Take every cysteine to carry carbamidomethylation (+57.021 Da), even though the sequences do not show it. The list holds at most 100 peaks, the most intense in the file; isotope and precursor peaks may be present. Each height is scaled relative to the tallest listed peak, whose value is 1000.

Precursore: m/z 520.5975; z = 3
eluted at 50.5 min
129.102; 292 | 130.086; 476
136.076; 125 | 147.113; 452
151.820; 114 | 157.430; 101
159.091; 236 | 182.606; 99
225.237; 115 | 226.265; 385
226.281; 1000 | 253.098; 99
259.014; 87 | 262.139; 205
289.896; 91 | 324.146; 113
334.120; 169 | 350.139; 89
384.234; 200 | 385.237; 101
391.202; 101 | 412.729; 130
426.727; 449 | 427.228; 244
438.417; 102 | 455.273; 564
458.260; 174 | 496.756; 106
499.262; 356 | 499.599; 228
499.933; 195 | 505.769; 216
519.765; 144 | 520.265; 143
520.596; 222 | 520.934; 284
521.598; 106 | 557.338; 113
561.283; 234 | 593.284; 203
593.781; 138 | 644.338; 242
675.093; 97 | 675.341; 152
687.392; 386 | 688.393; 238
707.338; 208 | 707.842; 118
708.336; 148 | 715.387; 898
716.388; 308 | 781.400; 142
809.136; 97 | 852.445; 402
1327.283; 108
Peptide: RLNAPYHWM[Oxidation]LDK
Match confidence: secure
Mods: oxidation on M9
Monoisotopic mass: 1558.7715 Da
Matched intensity: 67%
Backbone bonds with an ion: 7 of 11
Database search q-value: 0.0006
Protein's organism: Chlamydomonas reinhardtii
Measured neutral mass: 1558.771 Da
Explained peaks:
715.387: b6
455.273: b4
130.086: y1-NH3
147.113: y1
426.727: b7^2+
852.445: b7
687.392: a6
499.262: p-CH4SO^3+
716.388: b6 13C
129.102: y1-H2O
520.934: p^3+ 13C
427.228: b7^2+ 13C
644.338: y5-CH4SO
688.393: a6 13C
159.091: imm W
499.599: p-CH4SO^3+ 13C
520.596: p^3+
707.338: b11^2+
262.139: y2
593.284: b9^2+
384.234: b3
499.933: p-CH4SO^3+ 13C2
458.260: y4-CH4SO
334.120: internal WM[Oxidation]
781.400: y6-CH4SO
593.781: b9^2+ 13C
136.076: imm Y
707.842: b11^2+ 13C
324.146: internal HW
385.237: b3 13C

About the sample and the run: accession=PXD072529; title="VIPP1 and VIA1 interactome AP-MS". The study covers Synechocystis sp. PCC 6803 and Chlamydomonas reinhardtii. Sample details: extract: co-immunoprecipitation eluate, in-gel trypsin digest. The digestion used trypsin. The peptide ions were fragmented by HCD.